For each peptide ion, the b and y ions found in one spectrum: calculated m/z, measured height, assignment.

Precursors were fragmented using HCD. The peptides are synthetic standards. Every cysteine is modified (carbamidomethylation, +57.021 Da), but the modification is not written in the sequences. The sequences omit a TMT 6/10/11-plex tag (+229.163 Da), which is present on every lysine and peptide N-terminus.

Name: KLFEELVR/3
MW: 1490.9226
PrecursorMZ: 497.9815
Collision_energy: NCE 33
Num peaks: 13
175.119 88 y1
274.187 3 y2
294.218 23 b1++
350.760 22 b2++
387.271 18 y3
424.294 18 b3++
488.815 34 b4++
516.314 14 y4
553.337 100 b5++
609.879 67 b6++
659.413 23 b7++
792.425 9 y6
905.509 7 y7

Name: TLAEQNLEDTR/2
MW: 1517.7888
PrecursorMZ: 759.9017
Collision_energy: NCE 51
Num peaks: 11
175.119 54 y1
276.167 100 y2
331.218 49 b1
391.194 3 y3
444.302 37 b2
515.339 34 b3
520.236 1 y4
633.320 1 y5
644.382 21 b4
772.440 6 b5
886.483 2 b6

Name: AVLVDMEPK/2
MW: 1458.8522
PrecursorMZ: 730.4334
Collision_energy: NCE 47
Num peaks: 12
301.207 100 b1
376.276 41 y1
400.276 74 b2
473.328 65 y2
513.360 37 b3
602.371 3 y3
612.428 10 b4
727.455 47 b5
733.412 5 y4
848.439 3 y5
858.496 3 b6
987.538 1 b7